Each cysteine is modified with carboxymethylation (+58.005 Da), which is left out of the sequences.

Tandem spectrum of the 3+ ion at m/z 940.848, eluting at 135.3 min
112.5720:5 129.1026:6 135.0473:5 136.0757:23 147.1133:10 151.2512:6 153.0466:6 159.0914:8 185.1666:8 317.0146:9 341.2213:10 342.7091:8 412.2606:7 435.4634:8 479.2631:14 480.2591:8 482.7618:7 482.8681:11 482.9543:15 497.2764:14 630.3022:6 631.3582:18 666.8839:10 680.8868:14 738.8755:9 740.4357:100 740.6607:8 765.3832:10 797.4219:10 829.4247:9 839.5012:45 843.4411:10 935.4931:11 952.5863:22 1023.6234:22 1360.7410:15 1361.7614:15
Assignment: VLQAIDSIHQVGVYCLALVPANTLPK [strong, 90%]
Modified residues: only the fixed ones; Elemental formula: C128H210N32O37S; Monoisotopic mass: 2819.5255 Da; Explained intensity: 57%; Observed mass: 2819.522 Da; Order taken from the database: V1-Q3, I5-G12, Y14-L16, P20-P25
Identified fragments:
129.1026,y1-H2O
136.0757,imm(Y)
147.1133,y1
185.1666,a2
341.2213,b3
412.2606,b4
497.2764,internal-PANTL
631.3582,b12++
680.8868,b13++
740.4357,y7
839.5012,y8
952.5863,y9
1023.6234,y10

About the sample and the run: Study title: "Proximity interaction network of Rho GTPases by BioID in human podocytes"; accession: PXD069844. Taxon: Homo sapiens. The sample: material: immortalized podocytes, streptavidin pulldown; treatment: BioID bait Rac1; genotype: nucleotide-free mutant. The protein sample was treated with trypsin for digestion. The peptides were measured on Orbitrap Fusion.